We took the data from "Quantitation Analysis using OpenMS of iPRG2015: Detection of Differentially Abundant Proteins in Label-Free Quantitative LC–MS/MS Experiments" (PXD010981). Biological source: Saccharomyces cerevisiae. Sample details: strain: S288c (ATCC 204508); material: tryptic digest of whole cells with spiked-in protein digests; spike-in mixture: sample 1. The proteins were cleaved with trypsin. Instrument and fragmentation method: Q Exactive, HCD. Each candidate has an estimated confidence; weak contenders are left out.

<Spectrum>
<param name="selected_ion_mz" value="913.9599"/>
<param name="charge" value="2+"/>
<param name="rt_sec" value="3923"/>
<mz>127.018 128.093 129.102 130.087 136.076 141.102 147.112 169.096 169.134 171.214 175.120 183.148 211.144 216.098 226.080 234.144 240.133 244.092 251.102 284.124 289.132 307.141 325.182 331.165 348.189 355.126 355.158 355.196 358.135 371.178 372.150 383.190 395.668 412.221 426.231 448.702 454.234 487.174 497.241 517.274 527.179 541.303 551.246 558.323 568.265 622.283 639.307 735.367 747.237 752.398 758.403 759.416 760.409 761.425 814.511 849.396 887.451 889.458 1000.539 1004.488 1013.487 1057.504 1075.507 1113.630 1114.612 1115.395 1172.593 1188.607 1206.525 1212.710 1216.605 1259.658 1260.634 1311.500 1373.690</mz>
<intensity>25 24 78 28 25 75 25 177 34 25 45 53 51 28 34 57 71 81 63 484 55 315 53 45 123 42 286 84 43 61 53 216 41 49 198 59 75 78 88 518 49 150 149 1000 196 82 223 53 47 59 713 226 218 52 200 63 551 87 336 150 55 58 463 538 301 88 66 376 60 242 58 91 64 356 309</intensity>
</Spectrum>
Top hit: APADVNAIADETTPLNSK
Reliability: 99%
Mods: none; Elemental formula: C77H127N21O30; Monoisotopic mass: 1825.9058 Da; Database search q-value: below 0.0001; Species: Saccharomyces cerevisiae; Neutral mass: 1825.905 Da; Stretches of unproven order: A1-P2, P14-L15
Interpreted peaks:
mz,ion
558.323,y5
284.124,int PAD
1075.507,y10
1188.607,y11
1373.690,y13
355.158,b4
639.307,b7
760.409,y7
383.190,int PADV
426.231,a5
568.265,b6
169.096,b2
541.303,y5-NH3
1004.488,y9
551.246,b6-NH3
348.189,y3
1259.658,y12
889.458,y8
622.283,b7-NH3
129.102,y1-H2O
454.234,b5
141.102,a2
240.133,b3
752.398,b8
1057.504,y10-H2O
234.144,y2
735.367,b8-NH3
331.165,y3-NH3
130.087,y1-NH3
147.112,y1